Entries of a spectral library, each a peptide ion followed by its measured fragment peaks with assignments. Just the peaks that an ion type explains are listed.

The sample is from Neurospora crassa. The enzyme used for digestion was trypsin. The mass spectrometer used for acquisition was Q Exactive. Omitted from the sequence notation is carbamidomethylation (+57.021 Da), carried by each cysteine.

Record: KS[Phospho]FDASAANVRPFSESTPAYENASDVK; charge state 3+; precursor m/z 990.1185
101.108 4 a1
120.081 11 imm(F)
129.103 100 y1-H2O
130.087 13 y1-NH3
136.076 12 imm(Y)
141.102 10 int PA-CO
147.113 23 y1
169.097 15 int PA
186.087 5 int AN
198.124 26 b2-H3PO4
228.171 5 y2-H2O
230.114 6 int ASA
246.181 37 y2
270.146 4 int TPA
293.114 3 int YE
296.101 5 b2
332.160 3 int PFS
345.192 4 b3-H3PO4
361.208 7 y3
448.241 10 y4
460.220 7 b4-H3PO4
519.281 5 y5
531.258 3 b5-H3PO4
633.324 8 y6
646.284 3 int PAYENA
762.364 5 y7
889.433 5 b17-H3PO4^2+
925.424 4 y8
957.462 10 precursor-H3PO4^3+
973.477 4 b10-H3PO4
1093.517 11 y10
1206.083 5 y23^2+
1337.128 3 y25^2+
1371.648 6 y26-H3PO4^2+
Confidence in the match: strong, 85%
Also possible: KSFDASAANVRPFSEST[Phospho]PAYENASDVK - very weak, 5%

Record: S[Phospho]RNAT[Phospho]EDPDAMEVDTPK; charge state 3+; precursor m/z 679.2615
102.056 33 imm(E)
104.053 24 imm(M)
129.103 52 y1-H2O
130.087 20 y1-NH3
147.113 44 y1
226.155 29 y2-H2O
244.166 100 y2
345.214 35 y3
559.310 25 y5
688.353 47 y6
819.401 29 y7
836.294 53 b7-H3PO4
890.428 32 y8
1005.452 20 y9
Confidence in the match: very strong, 99%

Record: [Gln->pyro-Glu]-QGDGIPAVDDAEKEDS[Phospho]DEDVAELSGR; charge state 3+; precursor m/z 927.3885
101.072 11 imm(Q)
102.056 11 imm(E)
169.061 30 b2
175.119 39 y1
230.077 13 int GDG
232.141 12 y2
268.167 18 int GIP
284.089 32 b3
313.115 17 a4
319.173 25 y3
329.182 26 int AEK
341.109 100 b4
383.194 21 int DGIP
426.198 78 a5
432.258 29 y4
454.196 11 b5
498.217 16 int PAVDD
561.304 21 y5
632.338 42 y6
731.409 33 y7
846.434 18 y8
1072.486 10 y10-H2O
1115.001 24 y21-H3PO4^2+
1274.565 13 y12-H3PO4
1403.606 10 y13-H3PO4
Confidence in the match: very strong, 99%

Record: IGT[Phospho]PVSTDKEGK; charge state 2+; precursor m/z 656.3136
102.056 20 imm(E)
129.103 100 y1-H2O
130.087 11 y1-NH3
147.113 34 y1
153.102 28 b2-H2O
171.113 26 b2
186.124 18 y2-H2O
187.108 15 y2-NH3
204.135 53 y2
254.150 59 b3-H3PO4
315.169 20 y3-H2O
324.131 11 a3
333.181 11 y3
352.127 42 b3
461.275 24 y4
480.757 35 y9^2+
522.273 85 y10-H3PO4^2+
550.786 39 y11-H3PO4^2+
746.370 11 y7-H2O
764.380 100 y7
863.442 26 y8
960.500 63 y9
Confidence in the match: very strong, 99%

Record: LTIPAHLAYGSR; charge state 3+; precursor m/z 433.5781
110.072 100 imm(H)
112.087 10 imm(R-NH3)
136.076 38 imm(Y)
141.103 13 int PA-CO
158.093 13 y1-NH3
169.098 7 int PA
175.119 54 y1
187.144 49 a2
197.129 21 b2-H2O
209.104 14 int AH
215.140 14 b2
223.155 14 int HL-CO
244.140 7 y2-H2O
245.127 4 y2-NH3
251.150 19 int HL
306.156 17 int PAH
402.213 30 y7^2+
419.241 7 int IPAH
482.231 12 y4
486.259 10 y9^2+
553.273 40 y5
666.357 35 y6
874.456 9 y8
971.518 13 y9
Confidence in the match: very strong, 99%